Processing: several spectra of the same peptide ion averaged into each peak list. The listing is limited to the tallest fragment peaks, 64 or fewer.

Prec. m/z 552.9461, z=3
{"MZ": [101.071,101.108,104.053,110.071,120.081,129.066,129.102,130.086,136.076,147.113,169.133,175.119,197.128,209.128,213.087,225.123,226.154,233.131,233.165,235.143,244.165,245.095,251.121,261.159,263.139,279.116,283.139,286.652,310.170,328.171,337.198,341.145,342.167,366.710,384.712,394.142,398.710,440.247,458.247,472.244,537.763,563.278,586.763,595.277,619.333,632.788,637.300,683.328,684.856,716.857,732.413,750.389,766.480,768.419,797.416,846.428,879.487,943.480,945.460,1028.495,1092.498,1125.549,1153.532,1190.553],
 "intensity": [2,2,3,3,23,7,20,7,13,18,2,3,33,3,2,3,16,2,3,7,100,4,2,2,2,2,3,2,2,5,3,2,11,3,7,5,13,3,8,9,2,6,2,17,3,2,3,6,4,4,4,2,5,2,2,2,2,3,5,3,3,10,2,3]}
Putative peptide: E[Glu->pyro-Glu]IPM[Oxidation]RPGQLFMDPK
Confidence: 90%
Other contenders: none found
Calculated mass: 1655.8164 Da; Explained intensity: 61%; Residues the ladder does not order: E1-I2, P3-Q8, F10-D12
Assignments:
mz,ion
244.165,y2
197.128,a2
120.081,immonium F
129.102,y1-H2O
147.113,y1
226.154,y2-H2O
342.167,y3-NH3
130.086,y1-NH3
683.328,internal PM[Oxidation]RPGQ
394.142,internal FMD
245.095,internal PM[Oxidation]
684.856,y12-CH4SO++
716.857,y12++
104.053,immonium M
637.300,y5
225.123,b2
283.139,internal PGQ
233.165,internal LF-CO
251.121,internal FM-CO
101.071,immonium Q
261.159,internal LF
101.108,immonium K
213.087,internal DP
750.389,y6
279.116,internal FM

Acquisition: Organism of origin: Escherichia coli. The spectra were recorded with HCD fragmentation.